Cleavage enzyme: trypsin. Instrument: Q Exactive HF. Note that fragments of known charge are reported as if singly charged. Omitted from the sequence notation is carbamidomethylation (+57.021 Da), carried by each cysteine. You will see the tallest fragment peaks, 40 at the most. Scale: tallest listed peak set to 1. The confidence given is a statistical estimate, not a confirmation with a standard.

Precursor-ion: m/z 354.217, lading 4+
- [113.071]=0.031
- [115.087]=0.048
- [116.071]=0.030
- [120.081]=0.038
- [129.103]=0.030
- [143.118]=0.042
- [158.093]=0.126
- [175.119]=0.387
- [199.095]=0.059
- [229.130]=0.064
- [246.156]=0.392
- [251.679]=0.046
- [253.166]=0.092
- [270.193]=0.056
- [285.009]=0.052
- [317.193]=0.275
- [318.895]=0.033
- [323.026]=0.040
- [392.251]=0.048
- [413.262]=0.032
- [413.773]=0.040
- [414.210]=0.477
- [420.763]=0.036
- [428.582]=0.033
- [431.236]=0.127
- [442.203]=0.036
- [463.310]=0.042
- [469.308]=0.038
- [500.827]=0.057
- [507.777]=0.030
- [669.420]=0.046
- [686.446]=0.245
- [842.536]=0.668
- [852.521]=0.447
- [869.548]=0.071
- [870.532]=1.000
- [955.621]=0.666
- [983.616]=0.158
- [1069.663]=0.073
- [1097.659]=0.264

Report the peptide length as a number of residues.
12 residues long.

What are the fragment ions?
870.53: b7+, 842.54: a7+, 955.62: a8+, 414.21: y4-NH3+, 852.52: b7-H2O+, 246.16: y2+, 175.12: y1+, 317.19: y3+, 1097.66: b9+, 686.45: b5+, 983.62: b8+, 431.24: y4+, 158.09: y1-NH3+, 253.17: b2-NH3+, 1069.66: a9+, 229.13: y2-NH3+, 270.19: b2+, 392.25: b6++, 669.42: b5-NH3+, 120.08: imm. F, 507.78: y9-NH3++

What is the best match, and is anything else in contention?
LRLFRPSLNAAR
ID confidence: 0.99

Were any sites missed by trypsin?
n = 1; after R2.